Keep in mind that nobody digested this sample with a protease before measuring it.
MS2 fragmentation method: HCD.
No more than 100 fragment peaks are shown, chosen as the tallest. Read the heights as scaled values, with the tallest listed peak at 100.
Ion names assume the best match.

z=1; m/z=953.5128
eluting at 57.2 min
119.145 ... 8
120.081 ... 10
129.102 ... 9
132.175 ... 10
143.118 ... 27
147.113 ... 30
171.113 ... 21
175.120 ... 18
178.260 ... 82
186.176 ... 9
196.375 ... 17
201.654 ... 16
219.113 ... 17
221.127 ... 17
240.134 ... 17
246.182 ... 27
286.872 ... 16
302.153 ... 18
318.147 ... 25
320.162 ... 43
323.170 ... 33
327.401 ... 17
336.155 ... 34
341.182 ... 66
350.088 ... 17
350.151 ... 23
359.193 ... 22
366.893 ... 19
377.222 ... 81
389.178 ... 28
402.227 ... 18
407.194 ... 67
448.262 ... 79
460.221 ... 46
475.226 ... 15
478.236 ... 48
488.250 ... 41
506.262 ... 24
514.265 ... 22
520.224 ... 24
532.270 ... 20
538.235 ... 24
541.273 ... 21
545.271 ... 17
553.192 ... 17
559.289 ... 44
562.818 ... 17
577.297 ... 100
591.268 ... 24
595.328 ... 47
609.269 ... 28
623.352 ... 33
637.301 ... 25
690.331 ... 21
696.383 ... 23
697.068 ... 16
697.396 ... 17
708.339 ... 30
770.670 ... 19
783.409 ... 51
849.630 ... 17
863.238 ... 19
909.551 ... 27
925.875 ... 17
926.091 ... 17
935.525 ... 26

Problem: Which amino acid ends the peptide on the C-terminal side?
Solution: Lysine (K).

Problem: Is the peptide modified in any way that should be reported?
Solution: No, nothing to report.

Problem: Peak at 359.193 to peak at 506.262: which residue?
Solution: The observed gap, 147.069, agrees with the residue mass of phenylalanine (F), 147.068.

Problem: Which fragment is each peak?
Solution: 147.11 = y1 +K, 246.18 = y2 +V, 377.22 = y3 +M, 448.26 = y4 +A, 595.33 = y5 +F, 696.38 = y6 +T, 783.41 = y7 +S, 171.11 = b2 +AV, 359.19 = b4 +ST, 506.26 = b5 +F, 577.30 = b6 +A, 708.34 = b7 +M, 129.10 = y1-H2O, 341.18 = b4-H2O, 488.25 = b5-H2O, 559.29 = b6-H2O, 690.33 = b7-H2O, 143.12 = a2, 302.15 = internal AMV, 318.15 = internal STF-H2O, 320.16 = internal TFA, 336.16 = internal STF, 350.15 = internal FAM, 407.19 = internal STFA, 120.08 = Imm-F

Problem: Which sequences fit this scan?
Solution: AVSTFAMVK
Confidence: 99%

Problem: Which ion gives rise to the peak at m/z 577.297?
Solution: At m/z 577.297: b6, corresponding to the first 6 residues (AVSTFA), charge 1+.